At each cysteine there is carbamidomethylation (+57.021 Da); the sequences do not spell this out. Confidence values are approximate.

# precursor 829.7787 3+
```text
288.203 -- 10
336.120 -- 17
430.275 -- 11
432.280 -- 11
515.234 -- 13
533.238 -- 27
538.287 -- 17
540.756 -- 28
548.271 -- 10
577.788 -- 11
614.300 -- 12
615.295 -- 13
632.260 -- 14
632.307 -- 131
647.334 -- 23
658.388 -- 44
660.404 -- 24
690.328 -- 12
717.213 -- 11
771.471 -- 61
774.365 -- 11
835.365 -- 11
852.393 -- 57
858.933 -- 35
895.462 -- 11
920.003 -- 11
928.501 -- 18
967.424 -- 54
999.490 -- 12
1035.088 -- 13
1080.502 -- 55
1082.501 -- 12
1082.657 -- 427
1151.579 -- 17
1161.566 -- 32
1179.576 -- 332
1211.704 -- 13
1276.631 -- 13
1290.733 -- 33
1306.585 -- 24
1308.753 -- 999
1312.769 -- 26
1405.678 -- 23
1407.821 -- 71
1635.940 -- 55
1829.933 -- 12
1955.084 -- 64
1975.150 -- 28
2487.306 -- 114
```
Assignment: GM[Oxidation]NTLVGYDLVPEPK[hydroxyisobutyryl]IIDAALR 0.90
Mass error: +2.1 ppm
Share of listed intensity explained: 90%
Backbone bonds with an ion: 12 of 21
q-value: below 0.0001
Protein: Cytochrome c oxidase subunit 5A, mitochondrial (Cox5a, P12787)
Taxon: Mus musculus
Measured neutral mass: 2486.314 Da
Order taken from the database: G1-L5, G7-Y8, P14-K15, I17-D18, L21-R22
Matched peaks: 288.203 y2+, 336.120 internal-GYD, 430.275 y4+, 515.234 b5-H2O+, 533.238 b5+, 538.287 internal-PEPK[hydroxyisobutyryl], 614.300 b6-H2O+, 632.307 b6+, 658.388 y6+, 771.471 y7+, 835.365 b8-NH3+, 852.393 b8+, 858.933 b15++, 920.003 y16-NH3++, 928.501 y16++, 967.424 b9+, 1080.502 b10+, 1082.657 y9+, 1151.579 a11+, 1161.566 b11-H2O+, 1179.576 b11+, 1211.704 y10+, 1276.631 b12+, 1290.733 y11-H2O+, 1308.753 y11+, 1405.678 b13+, 1407.821 y12+, 1635.940 y14+, 1829.933 b16+, 1955.084 y17+, 2487.306 precursor+

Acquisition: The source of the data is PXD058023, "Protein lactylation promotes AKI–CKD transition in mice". Derived from Mus musculus. Experimental condition: material: kidney. The protein sample was treated with trypsin for digestion. Acquired on timsTOF Pro. Where isotope peaks gave a fragment's charge, it was converted to its singly charged m/z.